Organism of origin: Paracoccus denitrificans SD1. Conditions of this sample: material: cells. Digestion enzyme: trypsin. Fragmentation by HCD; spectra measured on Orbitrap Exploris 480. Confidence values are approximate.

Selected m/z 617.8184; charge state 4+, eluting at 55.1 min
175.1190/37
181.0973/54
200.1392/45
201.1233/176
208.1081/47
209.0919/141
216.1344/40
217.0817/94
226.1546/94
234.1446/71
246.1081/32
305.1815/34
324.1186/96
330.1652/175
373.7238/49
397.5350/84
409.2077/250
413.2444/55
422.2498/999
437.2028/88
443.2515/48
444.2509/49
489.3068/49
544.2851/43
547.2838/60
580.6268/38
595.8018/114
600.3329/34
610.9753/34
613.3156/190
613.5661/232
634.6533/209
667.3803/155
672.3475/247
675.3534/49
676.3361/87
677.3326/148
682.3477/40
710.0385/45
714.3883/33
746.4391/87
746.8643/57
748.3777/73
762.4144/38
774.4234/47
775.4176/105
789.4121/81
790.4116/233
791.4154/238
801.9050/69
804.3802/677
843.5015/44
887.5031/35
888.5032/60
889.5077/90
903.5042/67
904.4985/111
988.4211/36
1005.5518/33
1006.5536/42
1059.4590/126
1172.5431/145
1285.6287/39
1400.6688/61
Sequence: QPDILALRDETEEDPKELAASK
Chance of being right: 0.99
Also possible: none in contention
PTMs: none
Calculated mass: 2467.2442 Da
Mass error: +0.1 ppm
Explained intensity: 52%
Cleavages seen: 11 of 21
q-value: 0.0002
Source protein: Succinate--CoA ligase [ADP-forming] subunit beta (sucC, A1AZH7)
Species: Paracoccus denitrificans
Stretches of unproven order: Q1-P2, L7-E12, E13-D14, K16-E17, L18-A19, S21-K22
Peak assignments: b2-H2O at 208.1081, b2-NH3 at 209.0919, y2-H2O at 216.1344, PK internal at 226.1546, y2 at 234.1446, y3 at 305.1815, b3-NH3 at 324.1186, y7 2+ at 373.7238, y8-H2O 2+ at 413.2444, y8 2+ at 422.2498, b4-NH3 at 437.2028, y5 at 489.3068, y10 2+ at 544.2851, y6-H2O at 600.3329, y16 3+ at 610.9753, parent-H2O 4+ at 613.3156, parent-NH3 4+ at 613.5661, y17 3+ at 634.6533, y18 3+ at 672.3475, b12-H2O 2+ at 682.3477, y19 3+ at 710.0385, y7 at 746.4391, b13-H2O 2+ at 746.8643, y20 3+ at 748.3777, b14-H2O 2+ at 804.3802
Likely also present: TDLIIEAATER, 2+, precursor 616.33. Ions: y1 at 175.1190, b2 at 217.0817, b3 at 330.1652, b4 at 443.2515, y5 at 547.2838, y7 at 789.4121